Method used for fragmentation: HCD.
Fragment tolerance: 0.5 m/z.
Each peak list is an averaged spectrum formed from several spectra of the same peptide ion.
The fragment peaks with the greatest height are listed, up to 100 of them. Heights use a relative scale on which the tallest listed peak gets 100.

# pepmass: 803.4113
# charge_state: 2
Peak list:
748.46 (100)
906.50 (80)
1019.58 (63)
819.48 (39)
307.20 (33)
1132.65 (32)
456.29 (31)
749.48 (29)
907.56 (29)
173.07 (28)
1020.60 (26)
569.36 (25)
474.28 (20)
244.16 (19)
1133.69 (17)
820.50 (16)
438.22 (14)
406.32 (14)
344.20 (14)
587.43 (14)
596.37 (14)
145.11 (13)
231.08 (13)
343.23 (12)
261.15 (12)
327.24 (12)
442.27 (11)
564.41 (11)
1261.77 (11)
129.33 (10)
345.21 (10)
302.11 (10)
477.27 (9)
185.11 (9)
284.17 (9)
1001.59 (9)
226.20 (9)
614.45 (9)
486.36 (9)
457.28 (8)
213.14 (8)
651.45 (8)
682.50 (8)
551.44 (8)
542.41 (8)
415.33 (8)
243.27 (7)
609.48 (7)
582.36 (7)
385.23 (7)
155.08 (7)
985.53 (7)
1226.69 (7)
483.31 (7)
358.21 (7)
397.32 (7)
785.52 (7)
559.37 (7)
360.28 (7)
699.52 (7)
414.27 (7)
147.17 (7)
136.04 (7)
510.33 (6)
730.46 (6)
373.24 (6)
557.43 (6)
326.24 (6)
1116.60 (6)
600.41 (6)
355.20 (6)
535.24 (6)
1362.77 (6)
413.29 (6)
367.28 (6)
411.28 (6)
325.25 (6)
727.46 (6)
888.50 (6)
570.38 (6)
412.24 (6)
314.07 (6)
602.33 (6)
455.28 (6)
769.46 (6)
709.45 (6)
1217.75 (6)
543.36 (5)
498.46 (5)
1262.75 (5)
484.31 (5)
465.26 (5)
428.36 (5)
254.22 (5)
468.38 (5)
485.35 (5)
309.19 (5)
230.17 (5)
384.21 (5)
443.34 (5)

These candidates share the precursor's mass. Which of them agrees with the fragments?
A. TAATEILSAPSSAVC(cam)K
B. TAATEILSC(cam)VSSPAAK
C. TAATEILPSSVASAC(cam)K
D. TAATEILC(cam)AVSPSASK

Result: A, TAATEILSAPSSAVC(cam)K. Ion matches (b and y): 19 for A, 14 for B, 14 for C and 13 for D.

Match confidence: secure, 99%
Labelled peaks: 145.11 -> a2, 147.17 -> y1, 155.08 -> b2-H2O, 173.07 -> b2, 226.20 -> b3-H2O, 244.16 -> b3, 307.20 -> y2, 327.24 -> b4-H2O, 345.21 -> b4, 406.32 -> y3, 456.29 -> b5-H2O, 457.28 -> b5-H2O isotope, 474.28 -> b5, 477.27 -> y4, 510.33 -> y10++, 559.37 -> a6, 564.41 -> y5, 569.36 -> b6-H2O, 587.43 -> b6, 651.45 -> y6, 682.50 -> b7-H2O, 730.46 -> y7-H2O, 748.46 -> y7, 749.48 -> y7 isotope, 769.46 -> b8-H2O, 819.48 -> y8, 820.50 -> y8 isotope, 888.50 -> y9-H2O, 906.50 -> y9, 907.56 -> y9 isotope, 1001.59 -> y10-H2O, 1019.58 -> y10, 1020.60 -> y10 isotope, 1132.65 -> y11, 1133.69 -> y11 isotope, 1261.77 -> y12, 1262.75 -> y12 isotope, 1362.77 -> y13